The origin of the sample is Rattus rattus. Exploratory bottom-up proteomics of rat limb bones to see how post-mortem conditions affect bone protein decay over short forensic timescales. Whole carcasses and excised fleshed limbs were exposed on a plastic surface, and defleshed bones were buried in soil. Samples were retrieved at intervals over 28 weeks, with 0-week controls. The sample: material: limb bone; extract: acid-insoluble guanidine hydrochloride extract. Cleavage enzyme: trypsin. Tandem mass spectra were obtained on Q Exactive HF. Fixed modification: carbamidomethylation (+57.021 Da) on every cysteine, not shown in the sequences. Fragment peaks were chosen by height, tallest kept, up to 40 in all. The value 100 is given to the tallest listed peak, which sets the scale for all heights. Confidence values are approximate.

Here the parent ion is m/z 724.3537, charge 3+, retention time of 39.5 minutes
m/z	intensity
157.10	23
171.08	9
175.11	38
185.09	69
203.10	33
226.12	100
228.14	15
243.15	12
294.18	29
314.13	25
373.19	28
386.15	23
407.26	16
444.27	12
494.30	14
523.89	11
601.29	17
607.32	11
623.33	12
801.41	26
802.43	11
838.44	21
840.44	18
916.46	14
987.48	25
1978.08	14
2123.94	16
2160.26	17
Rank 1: TTECPQFVQNKNTESLFK, probable
Calculated monoisotopic mass: 2170.0365 Da; Precursor mass error: +1.3 ppm; Backbone bonds with an ion: 7 of 17; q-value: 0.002; Measured neutral mass: 2170.039 Da; Specificity: one end was not made by the enzyme; Order taken from the database: E3-C4, P5-K11, N12-T13, F17-K18
Fragment annotation: 294.18 (y2), 407.26 (y3), 494.30 (y4), 623.33 (y5), 838.44 (y7), 840.44 (y14(2+)), 203.10 (b2), 185.09 (b2-H2O), 314.13 (b3-H2O), 175.11 (a2), 226.12 (internal-PQ), 228.14 (internal-VQ), 243.15 (internal-NK), 373.19 (internal-PQF), 386.15 (internal-CPQ)